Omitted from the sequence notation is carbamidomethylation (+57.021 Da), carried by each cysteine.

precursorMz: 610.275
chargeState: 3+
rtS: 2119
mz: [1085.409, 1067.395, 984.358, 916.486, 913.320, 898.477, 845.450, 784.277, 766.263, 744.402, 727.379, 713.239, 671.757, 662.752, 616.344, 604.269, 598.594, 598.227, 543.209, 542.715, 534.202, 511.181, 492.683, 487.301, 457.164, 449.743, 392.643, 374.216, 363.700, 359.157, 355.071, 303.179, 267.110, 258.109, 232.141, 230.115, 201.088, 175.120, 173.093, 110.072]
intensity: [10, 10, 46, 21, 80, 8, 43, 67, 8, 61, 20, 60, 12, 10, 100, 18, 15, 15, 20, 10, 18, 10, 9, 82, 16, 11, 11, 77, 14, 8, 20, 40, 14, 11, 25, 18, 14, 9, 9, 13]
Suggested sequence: HEDESDAEATQELAAGR (99%)
PTMs: none
Calculated mass: 1827.7871 Da
Matched intensity: 96%
Cleavages seen: 13 of 16
Taxon: Homo sapiens
Precursor neutral mass: 1827.803 Da
Peak identities:
175.120	y1
232.141	y2
303.179	y3
374.216	y4
487.301	y5
616.344	y6
744.402	y7
845.450	y8
916.486	y9
267.110	b2
511.181	b4
713.239	b6
784.277	b7
392.643	b7²⁺
913.320	b8
457.164	b8²⁺
984.358	b9
492.683	b9²⁺
1085.409	b10
543.209	b10²⁺
671.757	b12²⁺
727.379	y7-NH3
363.700	y7-H2O²⁺
898.477	y9-H2O
449.743	y9-H2O²⁺
766.263	b7-H2O
1067.395	b10-H2O
534.202	b10-H2O²⁺
598.227	b11-H2O²⁺
662.752	b12-H2O²⁺
604.269	precursor-H2O³⁺
173.093	internal-AT
201.088	internal-AE
230.115	internal-TQ
258.109	internal-QE
359.157	internal-TQE
110.072	immonium H

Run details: Derived from Homo sapiens. Fragmentation was carried out by HCD.